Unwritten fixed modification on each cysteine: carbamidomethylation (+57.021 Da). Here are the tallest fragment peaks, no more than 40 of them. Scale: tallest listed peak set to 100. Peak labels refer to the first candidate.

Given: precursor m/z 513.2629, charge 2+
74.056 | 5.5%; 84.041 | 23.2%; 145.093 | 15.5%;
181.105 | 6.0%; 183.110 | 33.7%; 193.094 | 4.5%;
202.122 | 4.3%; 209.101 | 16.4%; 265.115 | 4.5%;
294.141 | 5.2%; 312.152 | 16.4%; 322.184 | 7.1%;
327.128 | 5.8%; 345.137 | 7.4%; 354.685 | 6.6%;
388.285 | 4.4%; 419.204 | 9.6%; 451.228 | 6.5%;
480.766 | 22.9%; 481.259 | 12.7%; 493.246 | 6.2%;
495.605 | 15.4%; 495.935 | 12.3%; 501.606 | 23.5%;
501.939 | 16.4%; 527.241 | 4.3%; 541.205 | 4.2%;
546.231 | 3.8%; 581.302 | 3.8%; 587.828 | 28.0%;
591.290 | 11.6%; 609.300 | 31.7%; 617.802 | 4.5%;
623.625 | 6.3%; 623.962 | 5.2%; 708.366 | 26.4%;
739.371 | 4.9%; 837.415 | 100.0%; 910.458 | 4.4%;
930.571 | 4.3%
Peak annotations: b2 +HA = 209.101, b3 +L = 322.184, b4 +E = 451.228, b6 +SA = 609.300, b7 +V = 708.366, b7++ = 354.685, b8 +E = 837.415, b8++ = 419.204, b6-H2O = 591.290, a2 = 181.105, a6 = 581.302
ID: HALESAVEVA
ID confidence: very strong
Lower-ranked matches: none
PTMs: none
Monoisotopic mass: 1024.5189 Da
Share of listed intensity explained: 42%
Backbone bonds with an ion: 6 of 9
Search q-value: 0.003
Species: Cuniculiplasma divulgatum
Measured neutral mass: 1024.511 Da
Peptide ends: one end was not made by the enzyme

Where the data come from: Sample: Cuniculiplasma divulgatum. Experimental condition: strain: S5 (JCM 30642T); material: cells; medium: modified DSMZ medium 88. The protein sample was treated with trypsin for digestion.